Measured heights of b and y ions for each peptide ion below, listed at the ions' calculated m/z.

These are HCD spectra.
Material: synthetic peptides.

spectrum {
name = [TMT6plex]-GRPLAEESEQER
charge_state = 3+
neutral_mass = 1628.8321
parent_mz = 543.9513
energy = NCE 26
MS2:
175.119|650 (y1)
222.150|80 (b2²⁺)
304.162|60 (y2)
362.737|80 (b5²⁺)
427.258|260 (b6²⁺)
432.220|280 (y3)
491.780|310 (b7²⁺)
535.296|200 (b8²⁺)
599.817|590 (b9²⁺)
648.295|330 (y5)
663.846|300 (b10²⁺)
728.367|1000 (b11²⁺)
777.337|250 (y6)
906.380|130 (y7)
977.417|130 (y8)
}

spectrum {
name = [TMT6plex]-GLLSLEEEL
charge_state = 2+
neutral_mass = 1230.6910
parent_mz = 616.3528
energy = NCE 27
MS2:
132.102|190 (y1)
261.145|140 (y2)
390.187|60 (y3)
400.276|50 (b2)
513.360|210 (b3)
600.392|390 (b4)
713.476|790 (b5)
842.518|1000 (b6)
971.561|820 (b7)
1100.604|240 (b8)
}

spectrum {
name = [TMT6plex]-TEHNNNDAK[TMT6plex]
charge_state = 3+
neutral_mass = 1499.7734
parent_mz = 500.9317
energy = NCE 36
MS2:
299.163|710 (b3²⁺)
331.218|90 (b1)
356.185|840 (b4²⁺)
376.276|710 (y1)
413.206|430 (b5²⁺)
447.313|980 (y2)
460.260|1000 (b2)
470.228|110 (b6²⁺)
527.741|150 (b7²⁺)
562.340|530 (y3)
597.319|590 (b3)
676.383|250 (y4)
711.362|130 (b4)
790.426|180 (y5)
904.469|40 (y6)
}

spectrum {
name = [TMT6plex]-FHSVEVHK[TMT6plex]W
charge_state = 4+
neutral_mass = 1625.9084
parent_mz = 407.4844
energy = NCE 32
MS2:
205.097|210 (y1)
257.652|330 (b2²⁺)
301.168|330 (b3²⁺)
350.211|290 (y3²⁺)
350.703|220 (b4²⁺)
377.239|600 (b1)
399.745|90 (y4²⁺)
415.224|760 (b5²⁺)
464.266|120 (y5²⁺)
464.758|110 (b6²⁺)
513.800|70 (y6²⁺)
514.298|290 (b2)
557.316|80 (y7²⁺)
562.355|1000 (y2)
601.330|230 (b3)
699.414|290 (y3)
700.398|160 (b4)
798.482|100 (y4)
829.441|300 (b5)
927.525|70 (y5)
928.509|160 (b6)
}

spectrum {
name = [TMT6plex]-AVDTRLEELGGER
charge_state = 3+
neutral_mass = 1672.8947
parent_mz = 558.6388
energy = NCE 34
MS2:
175.119|70 (y1)
301.207|20 (b1)
386.729|20 (b5²⁺)
400.276|20 (b2)
418.204|20 (y4)
507.793|20 (b7²⁺)
515.303|480 (b3)
531.289|40 (y5)
572.314|40 (b8²⁺)
580.307|1000 (y10²⁺)
660.331|20 (y6)
685.878|20 (b11²⁺)
750.399|30 (b12²⁺)
789.374|10 (y7)
902.458|20 (y8)
}

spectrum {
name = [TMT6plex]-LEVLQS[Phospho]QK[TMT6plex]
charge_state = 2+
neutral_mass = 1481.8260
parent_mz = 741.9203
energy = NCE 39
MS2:
343.254|500 (b1)
376.276|430 (y1)
472.297|1000 (b2)
504.334|240 (y2)
571.365|600 (b3)
684.449|410 (b4)
812.508|160 (b5)
}

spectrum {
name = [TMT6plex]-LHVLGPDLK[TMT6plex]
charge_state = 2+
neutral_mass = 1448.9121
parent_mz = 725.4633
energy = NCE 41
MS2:
343.254|610 (b1)
376.276|590 (y1)
480.313|1000 (b2)
489.360|740 (y2)
579.382|510 (b3)
692.466|230 (b4)
701.440|310 (y4)
749.487|130 (b5)
758.461|630 (y5)
871.545|510 (y6)
961.567|60 (b7)
970.613|120 (y7)
1107.672|60 (y8)
}

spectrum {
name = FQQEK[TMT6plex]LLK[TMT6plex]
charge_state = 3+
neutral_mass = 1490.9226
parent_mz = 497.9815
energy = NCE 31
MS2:
276.134|220 (b2)
376.276|350 (y1)
404.193|20 (b3)
445.750|40 (b5²⁺)
480.355|200 (y4²⁺)
489.360|310 (y2)
502.292|20 (b6²⁺)
544.876|320 (y5²⁺)
602.444|170 (y3)
608.905|1000 (y6²⁺)
672.934|40 (y7²⁺)
}

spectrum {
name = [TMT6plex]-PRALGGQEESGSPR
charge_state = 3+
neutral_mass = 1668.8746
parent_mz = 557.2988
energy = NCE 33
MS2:
175.119|300 (y1)
242.166|100 (b2²⁺)
252.132|60 (y5²⁺)
272.172|260 (y2)
277.684|90 (b3²⁺)
334.226|60 (b4²⁺)
359.204|120 (y3)
362.737|40 (b5²⁺)
391.248|130 (b6²⁺)
416.225|350 (y4)
455.277|540 (b7²⁺)
503.257|980 (y5)
519.798|1000 (b8²⁺)
584.320|960 (b9²⁺)
627.836|370 (b10²⁺)
632.300|700 (y6)
656.346|370 (b11²⁺)
699.862|940 (b12²⁺)
748.389|150 (b13²⁺)
761.342|350 (y7)
909.547|70 (b7)
1003.444|80 (y10)
}

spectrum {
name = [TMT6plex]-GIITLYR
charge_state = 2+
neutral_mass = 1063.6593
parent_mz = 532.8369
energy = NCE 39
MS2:
175.119|990 (y1)
287.192|190 (b1)
338.182|90 (y2)
400.276|370 (b2)
451.266|80 (y3)
513.360|440 (b3)
552.314|100 (y4)
614.407|1000 (b4)
665.398|180 (y5)
727.492|640 (b5)
778.482|70 (y6)
890.555|150 (b6)
}

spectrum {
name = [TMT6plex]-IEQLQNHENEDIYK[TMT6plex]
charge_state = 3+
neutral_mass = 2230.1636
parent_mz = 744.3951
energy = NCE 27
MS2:
343.254|80 (b1)
376.276|340 (y1)
472.297|140 (b2)
539.339|740 (y2)
546.804|480 (b7²⁺)
600.355|200 (b3)
611.325|960 (b8²⁺)
638.822|300 (y8²⁺)
652.423|470 (y3)
668.346|460 (b9²⁺)
695.844|140 (y9²⁺)
713.440|210 (b4)
732.868|540 (b10²⁺)
759.873|30 (y10²⁺)
767.450|480 (y4)
790.381|1000 (b11²⁺)
816.415|40 (y11²⁺)
841.498|320 (b5)
846.923|370 (b12²⁺)
880.444|40 (y12²⁺)
896.493|250 (y5)
928.455|80 (b13²⁺)
944.966|50 (y13²⁺)
955.541|460 (b6)
1010.536|630 (y6)
1092.600|50 (b7)
1139.578|330 (y7)
1276.637|30 (y8)
1390.680|30 (y9)
}

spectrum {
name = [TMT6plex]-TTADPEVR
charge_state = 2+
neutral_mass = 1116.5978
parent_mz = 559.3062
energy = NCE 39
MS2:
175.119|170 (y1)
274.187|430 (y2)
331.218|60 (b1)
432.266|30 (b2)
500.283|1000 (y4)
503.303|50 (b3)
618.330|890 (b4)
787.394|10 (y7)
844.425|130 (b6)
943.493|20 (b7)
}

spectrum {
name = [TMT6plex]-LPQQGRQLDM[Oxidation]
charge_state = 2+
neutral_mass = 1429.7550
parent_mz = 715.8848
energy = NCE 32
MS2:
166.053|30 (y1)
281.080|30 (y2)
343.254|680 (b1)
394.164|10 (y3)
440.307|10 (b2)
455.277|90 (b6²⁺)
519.306|40 (b7²⁺)
544.761|60 (y9²⁺)
568.366|60 (b3)
575.848|80 (b8²⁺)
633.362|1000 (b9²⁺)
678.324|30 (y5)
696.424|80 (b4)
735.345|20 (y6)
753.446|30 (b5)
863.404|30 (y7)
909.547|20 (b6)
991.463|10 (y8)
1088.515|450 (y9)
1265.716|10 (b9)
}

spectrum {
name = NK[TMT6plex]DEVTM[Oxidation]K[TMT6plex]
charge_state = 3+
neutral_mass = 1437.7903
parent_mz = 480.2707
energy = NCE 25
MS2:
236.658|88 (b2²⁺)
262.159|103 (y2²⁺)
294.171|103 (b3²⁺)
312.683|721 (y3²⁺)
358.692|441 (b4²⁺)
362.217|177 (y4²⁺)
376.276|632 (y1)
408.227|177 (b5²⁺)
472.308|338 (b2)
523.311|441 (y2)
532.268|44 (b7²⁺)
587.335|206 (b3)
624.359|1000 (y3)
716.378|662 (b4)
723.427|162 (y4)
815.446|294 (b5)
852.470|15 (y5)
916.494|29 (b6)
}